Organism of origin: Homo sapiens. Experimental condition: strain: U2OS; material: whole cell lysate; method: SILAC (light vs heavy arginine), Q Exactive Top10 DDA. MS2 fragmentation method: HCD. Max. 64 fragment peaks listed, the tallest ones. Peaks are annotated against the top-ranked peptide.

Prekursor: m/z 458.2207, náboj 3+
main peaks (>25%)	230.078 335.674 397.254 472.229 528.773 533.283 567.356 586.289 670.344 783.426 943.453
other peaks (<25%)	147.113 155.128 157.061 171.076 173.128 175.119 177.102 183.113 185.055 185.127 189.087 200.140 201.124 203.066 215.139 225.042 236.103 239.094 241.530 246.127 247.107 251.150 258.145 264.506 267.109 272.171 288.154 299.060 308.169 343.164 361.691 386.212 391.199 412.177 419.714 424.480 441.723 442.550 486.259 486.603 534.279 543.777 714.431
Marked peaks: y1 = 175.12; y2 = 272.17; y3 = 386.21; y4 = 533.28; y5 = 670.34; y5++ = 335.67; y6 = 783.43; y7 = 943.45; y7++ = 472.23; y8++ = 528.77; y9++ = 586.29; b2-NH3 = 185.06; b4-H2O = 412.18; NN(deam) internal = 230.08; LH internal = 251.15; NN(deam)L internal = 343.16
Peptide: SNN(deam)LC(cam)LHFNPR
Est. probability: 90%
Other contenders: SN(deam)NLC(cam)LHFNPR 5%
PTMs: deamidation on N3 and carbamidomethylation on C5
Error: +3.6 ppm
Explained intensity: 54%
Bond coverage: 9 of 10
Species: Homo sapiens
Measured neutral mass: 1371.640 Da
Order taken from the database: S1-N2